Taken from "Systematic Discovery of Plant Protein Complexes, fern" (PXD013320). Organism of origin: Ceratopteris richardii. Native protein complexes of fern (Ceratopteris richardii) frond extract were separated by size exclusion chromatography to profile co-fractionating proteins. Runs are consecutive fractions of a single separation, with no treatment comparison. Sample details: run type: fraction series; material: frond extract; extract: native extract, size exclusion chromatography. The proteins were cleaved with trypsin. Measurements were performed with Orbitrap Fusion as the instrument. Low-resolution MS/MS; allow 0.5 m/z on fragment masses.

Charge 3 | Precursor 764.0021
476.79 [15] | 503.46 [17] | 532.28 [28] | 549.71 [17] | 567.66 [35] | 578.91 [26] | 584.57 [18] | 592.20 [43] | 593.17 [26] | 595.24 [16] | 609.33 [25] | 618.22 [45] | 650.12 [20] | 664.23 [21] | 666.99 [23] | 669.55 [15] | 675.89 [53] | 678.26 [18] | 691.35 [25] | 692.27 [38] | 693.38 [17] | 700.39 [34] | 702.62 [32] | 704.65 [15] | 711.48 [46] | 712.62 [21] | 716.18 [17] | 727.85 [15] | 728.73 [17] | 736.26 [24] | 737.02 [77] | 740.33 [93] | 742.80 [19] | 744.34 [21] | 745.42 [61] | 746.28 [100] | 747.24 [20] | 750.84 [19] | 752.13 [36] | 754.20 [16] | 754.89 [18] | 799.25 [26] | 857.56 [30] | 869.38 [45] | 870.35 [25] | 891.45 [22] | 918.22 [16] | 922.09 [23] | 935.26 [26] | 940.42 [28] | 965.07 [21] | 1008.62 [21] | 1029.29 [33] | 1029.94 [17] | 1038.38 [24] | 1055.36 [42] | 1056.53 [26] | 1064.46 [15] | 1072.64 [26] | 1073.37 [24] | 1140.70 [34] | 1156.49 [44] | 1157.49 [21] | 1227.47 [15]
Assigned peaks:
740.33  y6
675.89  b14++
711.48  b15++
618.22  b13++
869.38  y7
1156.49  y10
1055.36  y9
567.66  b12++
1029.29  b20++
857.56  b17++
532.28  b11++
940.42  y8
578.91  y10++
1072.64  b21++ or y21-H2O++
1056.53  y9 13C
691.35  a8
870.35  y7 13C
1038.38  y9-NH3
922.09  b18++
1157.49  y10 13C
742.80  y13++
678.26  y12++
1227.47  y11
Putative peptide: KQSGSSGSSEQATDAEYEDVSK
Match confidence: 0.99
Alternatives: nothing close
Share of listed intensity explained: 42%
From protein: Uncharacterized protein (KP509_08G030000, A0A8T2UF86)
Position in protein: 661-682
Measured neutral mass: 2288.984 Da
Residues whose order the peaks leave open: K1-S9, D19-V20, S21-K22